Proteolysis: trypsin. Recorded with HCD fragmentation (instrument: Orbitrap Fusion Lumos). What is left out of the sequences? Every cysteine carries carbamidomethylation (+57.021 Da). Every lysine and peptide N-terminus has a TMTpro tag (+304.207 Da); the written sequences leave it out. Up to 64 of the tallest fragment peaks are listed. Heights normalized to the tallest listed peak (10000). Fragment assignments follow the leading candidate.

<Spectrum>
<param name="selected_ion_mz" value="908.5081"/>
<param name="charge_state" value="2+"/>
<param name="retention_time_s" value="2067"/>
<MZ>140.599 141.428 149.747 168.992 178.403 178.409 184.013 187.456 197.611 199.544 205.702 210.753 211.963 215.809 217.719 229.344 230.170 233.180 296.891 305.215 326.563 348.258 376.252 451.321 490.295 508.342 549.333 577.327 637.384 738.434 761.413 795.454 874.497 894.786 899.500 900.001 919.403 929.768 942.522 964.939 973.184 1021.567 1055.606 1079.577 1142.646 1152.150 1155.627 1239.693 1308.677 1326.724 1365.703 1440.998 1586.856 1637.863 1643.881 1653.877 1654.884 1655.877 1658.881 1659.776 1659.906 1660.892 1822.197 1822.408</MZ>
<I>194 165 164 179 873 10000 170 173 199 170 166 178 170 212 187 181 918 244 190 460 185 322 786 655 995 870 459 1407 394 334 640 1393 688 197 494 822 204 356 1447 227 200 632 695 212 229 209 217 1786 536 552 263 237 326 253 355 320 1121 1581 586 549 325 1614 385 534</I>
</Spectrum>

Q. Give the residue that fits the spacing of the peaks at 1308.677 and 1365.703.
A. The gap is 57.026, which matches glycine (G), residue mass 57.021.

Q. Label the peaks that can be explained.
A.
305.215  tag ion
348.258  a1
376.252  b1
451.321  y1
490.295  b2
508.342  y2
549.333  a3
577.327  b3
637.384  y3
738.434  y4
761.413  b5
795.454  y5
874.497  b6
899.500  parent-H2O²⁺
900.001  parent-NH3²⁺
942.522  y6
1021.567  b7
1055.606  y7
1142.646  y8
1239.693  y9
1308.677  b10
1326.724  y10
1365.703  b11

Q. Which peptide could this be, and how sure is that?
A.
- ANSPSLFGTEGK - 0.99

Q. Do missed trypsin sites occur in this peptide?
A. Zero missed sites.

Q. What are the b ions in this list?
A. b1, b2, b3, b5, b6, b7, b10 and b11.

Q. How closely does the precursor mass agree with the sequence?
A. The calculated m/z equals 908.5085; accordingly, the error equals -0.4 ppm.

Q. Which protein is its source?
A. SH3 domain-containing kinase-binding protein 1 (SH3KBP1, Q96B97), residues 585 to 596.